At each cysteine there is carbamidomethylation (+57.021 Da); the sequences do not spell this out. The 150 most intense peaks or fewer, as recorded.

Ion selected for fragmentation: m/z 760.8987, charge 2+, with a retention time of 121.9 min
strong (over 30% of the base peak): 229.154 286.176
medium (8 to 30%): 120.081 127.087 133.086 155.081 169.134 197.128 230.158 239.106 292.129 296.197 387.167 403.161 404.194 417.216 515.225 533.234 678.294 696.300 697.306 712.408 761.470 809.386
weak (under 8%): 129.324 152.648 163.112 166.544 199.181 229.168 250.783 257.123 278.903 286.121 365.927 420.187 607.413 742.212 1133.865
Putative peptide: EFQQYLPVVMGPL - high, 99%
PTMs: none
Elemental formula: C72H109N15O19S
Monoisotopic mass: 1519.7745 Da
Error: +5.5 ppm
Source protein: Importin-5 (IPO5, O00410)
Location: 618-630
Taxon: Homo sapiens
Measured neutral mass: 1519.783 Da
Peptide ends: one end was not made by the enzyme
Residues whose order the peaks leave open: E1-Q4, P7-V9, P12-L13
Fragment assignments:
- 120.081: immonium F
- 127.087: int(GP-28)
- 155.081: int(GP)
- 169.134: int(PV-28)
- 197.128: int(PV)
- 229.154: y2
- 230.158: y2 iso1
- 257.123: int(QQ)
- 286.121: int(MGP)
- 286.176: y3
- 292.129: int(QY)
- 296.197: int(PVV)
- 387.167: b3-18
- 404.194: int(FQQ)
- 417.216: y4
- 420.187: int(QQY)
- 515.225: b4-18
- 533.234: b4
- 678.294: b5-18
- 696.300: b5
- 697.306: b5 iso1
- 712.408: y7
- 809.386: b6

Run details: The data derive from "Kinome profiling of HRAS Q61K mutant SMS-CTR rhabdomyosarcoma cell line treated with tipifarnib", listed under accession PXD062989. The sample was prepared from Homo sapiens. The sample: strain: SMS-CTR; material: rhabdomyosarcoma cell line; genotype: HRAS Q61K mutant; extract: multiplexed kinase inhibitor bead enrichment. Enzyme: trypsin. Acquired on Q Exactive HF with HCD.